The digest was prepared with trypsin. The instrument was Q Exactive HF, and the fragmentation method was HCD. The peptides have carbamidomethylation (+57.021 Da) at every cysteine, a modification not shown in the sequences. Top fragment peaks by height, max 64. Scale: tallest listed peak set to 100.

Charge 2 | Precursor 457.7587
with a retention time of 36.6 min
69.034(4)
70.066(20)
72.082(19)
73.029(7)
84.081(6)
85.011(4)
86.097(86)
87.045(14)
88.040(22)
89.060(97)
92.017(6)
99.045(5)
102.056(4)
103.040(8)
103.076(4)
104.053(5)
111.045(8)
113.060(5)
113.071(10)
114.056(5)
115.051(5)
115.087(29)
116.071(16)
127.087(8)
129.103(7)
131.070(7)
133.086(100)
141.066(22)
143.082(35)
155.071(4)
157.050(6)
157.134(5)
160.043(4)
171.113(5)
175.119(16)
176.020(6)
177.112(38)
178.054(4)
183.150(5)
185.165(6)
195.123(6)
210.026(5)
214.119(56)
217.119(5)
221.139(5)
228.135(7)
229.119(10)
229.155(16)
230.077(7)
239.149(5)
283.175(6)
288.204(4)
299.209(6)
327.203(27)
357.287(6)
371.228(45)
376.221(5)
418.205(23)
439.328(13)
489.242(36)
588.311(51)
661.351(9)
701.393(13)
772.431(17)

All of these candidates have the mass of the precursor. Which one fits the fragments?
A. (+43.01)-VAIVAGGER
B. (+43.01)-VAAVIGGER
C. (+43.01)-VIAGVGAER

(+43.01)-VAIVAGGER, listed as A. Tally of matched b and y ions: 9 for A, 6 for B and 5 for C.

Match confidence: 0.85
Assigned peaks:
175.119 y1
418.205 y4
489.242 y5
588.311 y6
701.393 y7
772.431 y8
143.082 b1
214.119 b2
327.203 b3
115.087 a1
299.209 a3
228.135 int. VAG
72.082 immonium V
86.097 immonium L/I
102.056 immonium E